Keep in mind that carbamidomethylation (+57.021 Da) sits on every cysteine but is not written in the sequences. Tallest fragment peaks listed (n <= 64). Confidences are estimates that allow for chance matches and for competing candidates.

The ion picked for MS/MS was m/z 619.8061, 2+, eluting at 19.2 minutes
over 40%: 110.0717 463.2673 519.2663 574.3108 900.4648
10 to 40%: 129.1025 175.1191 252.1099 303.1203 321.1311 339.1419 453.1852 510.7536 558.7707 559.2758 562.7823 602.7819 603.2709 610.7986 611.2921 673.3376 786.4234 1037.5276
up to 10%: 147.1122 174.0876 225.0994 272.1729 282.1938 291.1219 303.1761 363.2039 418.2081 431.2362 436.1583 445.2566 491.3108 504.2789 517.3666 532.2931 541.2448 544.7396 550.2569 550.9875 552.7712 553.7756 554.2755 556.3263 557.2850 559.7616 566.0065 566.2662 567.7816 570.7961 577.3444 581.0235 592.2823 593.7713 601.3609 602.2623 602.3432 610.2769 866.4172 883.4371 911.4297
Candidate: NSHNLNQQQR - 99%
PTMs: none
Formula: C48H79N21O18
Theoretical neutral mass: 1237.5912 Da
Precursor error: +5.2 ppm
Bond coverage: 8 of 9
Protein: Vacuolar protein sorting-associated protein 8 homolog (VPS8, Q8N3P4)
Precursor neutral mass: 1237.598 Da
Order taken from the database: N6-Q7
Peak labels: 175.1191 = y1+, 303.1761 = y2+, 431.2362 = y3+, 673.3376 = y5+, 786.4234 = y6+, 900.4648 = y7+, 1037.5276 = y8+, 519.2663 = y8++, 562.7823 = y9++, 339.1419 = b3+, 453.1852 = b4+, 566.2662 = b5+, 883.4371 = y7-NH3+, 510.7536 = y8-NH3++, 553.7756 = y9-H2O++, 321.1311 = b3-H2O+, 436.1583 = b4-NH3+, 174.0876 = a2+, 610.7986 = parent-H2O++, 611.2921 = parent-NH3++, 225.0994 = int. SH, 252.1099 = int. HN, 110.0717 = immonium H

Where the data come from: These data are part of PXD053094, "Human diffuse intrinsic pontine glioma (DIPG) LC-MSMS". Material from Homo sapiens was analysed. Recorded for this sample: material: anti-Flag immunoprecipitate from whole-cell lysate; extract: Flag affinity pull-down, SDS-PAGE gel bands. Digestion protease: trypsin. The spectra come from Q Exactive HF, and fragmentation was by HCD.